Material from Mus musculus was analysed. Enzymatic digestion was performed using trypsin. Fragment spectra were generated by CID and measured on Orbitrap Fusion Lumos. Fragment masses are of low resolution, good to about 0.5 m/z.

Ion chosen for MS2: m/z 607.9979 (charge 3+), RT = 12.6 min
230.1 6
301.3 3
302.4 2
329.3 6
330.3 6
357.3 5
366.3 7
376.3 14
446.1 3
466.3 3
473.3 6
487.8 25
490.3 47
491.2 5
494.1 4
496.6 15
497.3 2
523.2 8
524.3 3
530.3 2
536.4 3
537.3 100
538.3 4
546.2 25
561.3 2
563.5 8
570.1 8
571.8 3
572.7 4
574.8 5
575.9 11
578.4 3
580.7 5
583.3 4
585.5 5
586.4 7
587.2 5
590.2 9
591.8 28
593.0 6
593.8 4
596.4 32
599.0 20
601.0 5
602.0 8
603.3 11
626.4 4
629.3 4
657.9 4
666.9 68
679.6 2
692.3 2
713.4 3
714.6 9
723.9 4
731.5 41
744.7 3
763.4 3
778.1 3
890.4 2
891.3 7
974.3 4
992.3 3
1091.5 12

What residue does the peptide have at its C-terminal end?
It is lysine (K).

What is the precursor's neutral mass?
The neutral mass is 1820.972 Da, from (m/z − 1.00728) × 3.

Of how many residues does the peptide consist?
12 residues in total.

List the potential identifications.
(tmt)-GM(ox)EEAQTVQLNK(tmt) (confidence 99%)

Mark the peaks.
376.3 = y1 | 466.3 = y6²⁺ | 473.3 = y2-NH3 | 487.8 = b7-H2O²⁺ | 490.3 = y2 | 491.2 = y2+i | 496.6 = b7²⁺ | 530.3 = y7²⁺ | 537.3 = b8-H2O²⁺ | 546.2 = b8²⁺ | 586.4 = y3-NH3 | 603.3 = y3 | 666.9 = b10²⁺ | 692.3 = b4 | 723.9 = b11²⁺ | 731.5 = y4 | 763.4 = b5 | 891.3 = b6 | 1091.5 = b8

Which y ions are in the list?
y1, y2, y3, y4, y6 and y7.